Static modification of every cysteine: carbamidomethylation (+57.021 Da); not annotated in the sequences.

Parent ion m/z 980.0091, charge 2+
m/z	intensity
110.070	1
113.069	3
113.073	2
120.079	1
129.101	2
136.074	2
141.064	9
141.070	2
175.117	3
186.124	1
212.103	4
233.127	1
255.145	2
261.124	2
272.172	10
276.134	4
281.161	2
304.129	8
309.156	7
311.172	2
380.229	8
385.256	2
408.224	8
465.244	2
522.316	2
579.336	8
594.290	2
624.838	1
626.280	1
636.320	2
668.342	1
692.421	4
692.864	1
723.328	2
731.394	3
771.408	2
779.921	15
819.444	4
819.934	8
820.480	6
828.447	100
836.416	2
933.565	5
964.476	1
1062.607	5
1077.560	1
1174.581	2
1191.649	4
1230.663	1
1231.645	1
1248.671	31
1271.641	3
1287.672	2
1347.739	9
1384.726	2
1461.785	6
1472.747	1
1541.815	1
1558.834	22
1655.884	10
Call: [+43.0058]-PYPPNVGEEIQIGHIPR
Estimated probability: 99%
Modified residues: carbamylation on the N-terminus | Elemental formula: C88H135N25O26 | Theoretical neutral mass: 1958.0010 Da | Precursor error: +1.3 ppm | Protein match: Fibronectin (FN1, P02751) | Precursor neutral mass: 1958.004 Da | Residues whose order the peaks leave open: none
Annotated peaks: 110.070: imm. H, 113.069: a1, 136.074: imm. Y, 141.064: b1, 175.117: y1, 212.103: internal PN, 233.127: internal YP-CO, 255.145: y2-NH3, 261.124: internal YP, 272.172: y2, 276.134: a2, 304.129: b2, 309.156: internal PPN, 311.172: internal PNV, 385.256: y3, 408.224: internal PPNV, 465.244: internal PPNVG, 522.316: y4, 579.336: y5, 594.290: internal PPNVGE, 624.838: y11(2+), 626.280: internal PNVGEE, 692.421: y6, 731.394: y13(2+), 771.408: y14-NH3(2+), 779.921: y14(2+), 819.444: y15-H2O(2+), 819.934: y15-NH3(2+), 820.480: y7, 828.447: y15(2+), 933.565: y8, 1062.607: y9, 1191.649: y10, 1230.663: y11-H2O, 1231.645: y11-NH3, 1248.671: y11, 1347.739: y12, 1461.785: y13, 1541.815: y14-NH3, 1558.834: y14, 1655.884: y15

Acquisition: The sample was prepared from Homo sapiens. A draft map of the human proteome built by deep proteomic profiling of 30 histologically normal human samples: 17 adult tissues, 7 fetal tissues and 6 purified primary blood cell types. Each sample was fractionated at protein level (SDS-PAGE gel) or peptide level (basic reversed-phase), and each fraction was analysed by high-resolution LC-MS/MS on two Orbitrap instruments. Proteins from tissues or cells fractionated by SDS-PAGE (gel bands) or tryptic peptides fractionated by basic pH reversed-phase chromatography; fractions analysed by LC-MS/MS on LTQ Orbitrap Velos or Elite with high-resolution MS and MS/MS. Sample details: clinical group: histologically normal; time: fetal; material: placenta; extract: basic reversed-phase peptide fractionation; method: basic reversed-phase fractionation, LTQ Orbitrap Elite; fraction: 11. The proteins were cleaved with trypsin. Precursors were fragmented using HCD.